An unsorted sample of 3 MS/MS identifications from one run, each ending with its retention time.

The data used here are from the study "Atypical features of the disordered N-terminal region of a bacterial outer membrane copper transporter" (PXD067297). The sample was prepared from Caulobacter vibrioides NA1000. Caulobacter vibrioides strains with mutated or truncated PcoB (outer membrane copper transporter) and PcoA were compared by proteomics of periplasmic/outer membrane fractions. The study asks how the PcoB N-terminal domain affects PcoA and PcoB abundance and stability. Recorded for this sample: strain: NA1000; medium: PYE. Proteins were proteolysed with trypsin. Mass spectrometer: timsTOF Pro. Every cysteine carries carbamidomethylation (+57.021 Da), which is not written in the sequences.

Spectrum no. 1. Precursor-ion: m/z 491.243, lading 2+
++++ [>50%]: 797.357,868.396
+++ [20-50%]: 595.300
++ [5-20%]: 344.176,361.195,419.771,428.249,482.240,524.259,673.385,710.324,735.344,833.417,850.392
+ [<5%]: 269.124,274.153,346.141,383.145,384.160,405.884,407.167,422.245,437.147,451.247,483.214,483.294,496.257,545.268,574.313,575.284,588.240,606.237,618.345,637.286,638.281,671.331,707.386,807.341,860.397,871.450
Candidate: IASDAYWR (0.99)
Marked peaks: 344.18 is y2-NH3+, 361.20 is y2+, 482.24 is precursor-H2O++, 524.26 is y3+, 595.30 is y4+, 710.32 is y5+, 797.36 is y6+, 850.39 is y7-H2O+, 868.40 is y7+
RT (min): 24.7

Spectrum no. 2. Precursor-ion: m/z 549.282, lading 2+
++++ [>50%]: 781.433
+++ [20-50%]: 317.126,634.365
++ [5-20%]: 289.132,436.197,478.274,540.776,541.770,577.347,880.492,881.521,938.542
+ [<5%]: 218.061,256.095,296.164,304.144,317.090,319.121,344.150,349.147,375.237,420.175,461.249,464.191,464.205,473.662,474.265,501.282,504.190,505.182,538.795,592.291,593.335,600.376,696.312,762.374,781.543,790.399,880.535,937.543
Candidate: CGVFGVFGVR (0.99)
Marked peaks: 218.06 is b2+, 289.13 is a3+, 317.13 is b3+, 436.20 is a4+, 461.25 is y4-NH3+, 464.19 is b4+, 478.27 is y4+, 540.78 is precursor-NH3++, 577.35 is y5+, 634.37 is y6+, 781.43 is y7+, 880.49 is y8+, 937.54 is y9+
RT (min): 45.0

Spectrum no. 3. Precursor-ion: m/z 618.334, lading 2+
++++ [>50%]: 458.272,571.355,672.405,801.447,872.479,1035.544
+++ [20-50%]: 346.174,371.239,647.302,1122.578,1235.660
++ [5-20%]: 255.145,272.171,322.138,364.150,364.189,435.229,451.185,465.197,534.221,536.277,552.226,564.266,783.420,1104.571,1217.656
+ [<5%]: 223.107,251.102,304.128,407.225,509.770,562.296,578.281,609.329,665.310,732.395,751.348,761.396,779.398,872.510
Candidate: ISYAETISVPR (0.99)
Marked peaks: 223.11 is internal SY-CO, 251.10 is internal SY, 255.15 is y2-NH3+, 272.17 is y2+, 304.13 is internal SYA-H2O, 322.14 is internal SYA, 346.17 is b3-H2O+, 364.15 is internal YAE, 364.19 is b3+, 371.24 is y3+, 435.23 is b4+, 451.19 is internal SYAE, 458.27 is y4+, 465.20 is internal YAET, 509.77 is y9-NH3++, 564.27 is b5+, 571.36 is y5+, 609.33 is precursor-H2O++, 647.30 is b6-H2O+, 665.31 is b6+, 672.41 is y6+, 801.45 is y7+, 872.48 is y8+, 1035.54 is y9+, 1104.57 is y10-H2O+, 1122.58 is y10+, 1235.66 is precursor+
RT (min): 32.4